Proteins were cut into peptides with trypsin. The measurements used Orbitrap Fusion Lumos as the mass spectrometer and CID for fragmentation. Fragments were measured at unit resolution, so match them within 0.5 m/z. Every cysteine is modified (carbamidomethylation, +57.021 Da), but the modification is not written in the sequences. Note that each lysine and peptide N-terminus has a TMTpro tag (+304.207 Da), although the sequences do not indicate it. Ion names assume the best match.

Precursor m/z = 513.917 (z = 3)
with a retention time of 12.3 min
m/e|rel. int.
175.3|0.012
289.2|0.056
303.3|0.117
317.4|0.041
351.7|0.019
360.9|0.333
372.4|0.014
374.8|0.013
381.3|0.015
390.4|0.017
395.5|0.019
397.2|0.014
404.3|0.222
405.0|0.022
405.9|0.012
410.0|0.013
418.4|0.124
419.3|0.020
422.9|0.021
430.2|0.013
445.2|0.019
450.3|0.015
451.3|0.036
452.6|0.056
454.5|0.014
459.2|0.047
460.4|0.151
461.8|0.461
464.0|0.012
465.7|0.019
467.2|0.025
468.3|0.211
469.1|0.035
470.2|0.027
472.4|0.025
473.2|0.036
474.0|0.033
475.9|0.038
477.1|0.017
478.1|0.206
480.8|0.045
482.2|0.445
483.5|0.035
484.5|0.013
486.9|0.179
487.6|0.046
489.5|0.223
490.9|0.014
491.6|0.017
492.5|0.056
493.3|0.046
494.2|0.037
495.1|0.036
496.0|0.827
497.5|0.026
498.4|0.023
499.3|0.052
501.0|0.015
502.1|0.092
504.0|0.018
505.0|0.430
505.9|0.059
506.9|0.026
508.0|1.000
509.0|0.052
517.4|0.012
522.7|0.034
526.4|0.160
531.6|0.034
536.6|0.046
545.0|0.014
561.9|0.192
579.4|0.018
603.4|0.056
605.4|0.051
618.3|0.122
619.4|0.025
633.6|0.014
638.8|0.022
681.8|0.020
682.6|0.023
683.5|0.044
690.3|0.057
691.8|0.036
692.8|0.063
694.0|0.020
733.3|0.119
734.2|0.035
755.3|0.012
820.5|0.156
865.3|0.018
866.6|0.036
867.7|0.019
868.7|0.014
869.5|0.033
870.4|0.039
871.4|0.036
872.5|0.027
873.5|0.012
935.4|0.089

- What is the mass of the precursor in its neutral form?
  1538.729 Da, calculated as (m/z − 1.00728) × 3.

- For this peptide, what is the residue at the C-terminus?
  Arginine, R.

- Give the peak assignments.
  303.3 b2^2; 360.9 b3^2; 404.3 b4^2; 418.4 y4; 419.3 y4 13C; 461.8 b5^2; 468.3 b1 or y9^2; 489.5 y5; 508.0 parent-18^3; 526.4 b6^2; 561.9 b7^2; 605.4 b2; 618.3 y6; 619.4 y6 13C; 683.5 b10^2; 733.3 y7; 734.2 y7 13C; 820.5 y8; 935.4 y9

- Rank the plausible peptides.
  YHDSDEATAAR, 0.99